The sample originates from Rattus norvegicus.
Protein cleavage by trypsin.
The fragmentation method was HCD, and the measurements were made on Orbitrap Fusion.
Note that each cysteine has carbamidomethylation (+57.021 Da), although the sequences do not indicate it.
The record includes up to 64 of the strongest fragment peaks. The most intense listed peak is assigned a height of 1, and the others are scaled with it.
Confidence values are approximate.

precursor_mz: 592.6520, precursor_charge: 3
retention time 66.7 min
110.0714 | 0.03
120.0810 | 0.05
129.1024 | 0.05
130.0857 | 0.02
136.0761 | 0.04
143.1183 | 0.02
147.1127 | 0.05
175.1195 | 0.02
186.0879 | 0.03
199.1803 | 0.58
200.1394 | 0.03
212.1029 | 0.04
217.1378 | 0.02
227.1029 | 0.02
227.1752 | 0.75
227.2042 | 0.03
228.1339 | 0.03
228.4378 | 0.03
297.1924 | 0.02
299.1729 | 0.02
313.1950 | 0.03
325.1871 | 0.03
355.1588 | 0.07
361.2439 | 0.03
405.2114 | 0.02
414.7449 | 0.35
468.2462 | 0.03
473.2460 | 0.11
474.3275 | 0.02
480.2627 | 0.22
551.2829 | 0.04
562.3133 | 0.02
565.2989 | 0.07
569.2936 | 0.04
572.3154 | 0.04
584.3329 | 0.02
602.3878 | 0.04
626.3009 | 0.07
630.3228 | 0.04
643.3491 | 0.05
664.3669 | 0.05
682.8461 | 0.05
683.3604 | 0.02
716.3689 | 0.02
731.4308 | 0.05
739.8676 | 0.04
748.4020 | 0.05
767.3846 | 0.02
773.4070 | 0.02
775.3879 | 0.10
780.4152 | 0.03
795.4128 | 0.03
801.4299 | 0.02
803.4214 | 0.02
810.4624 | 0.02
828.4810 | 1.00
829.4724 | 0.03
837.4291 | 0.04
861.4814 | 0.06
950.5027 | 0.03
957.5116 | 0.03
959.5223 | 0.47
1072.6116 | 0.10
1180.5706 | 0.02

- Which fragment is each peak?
  227.1752 b2
199.1803 a2
473.2460 y4
775.3879 y15^2
626.3009 y12^2
682.8461 y13^2
643.3491 y6
739.8676 y14^2
572.3154 y5
837.4291 y8
110.0714 Imm-H
780.4152 y7
950.5027 y9
299.1729 int LAN
175.1195 y1
1180.5706 y11
801.4299 b16^2

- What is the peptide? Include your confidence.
  LLANLADDLGHAVPNSR [secure]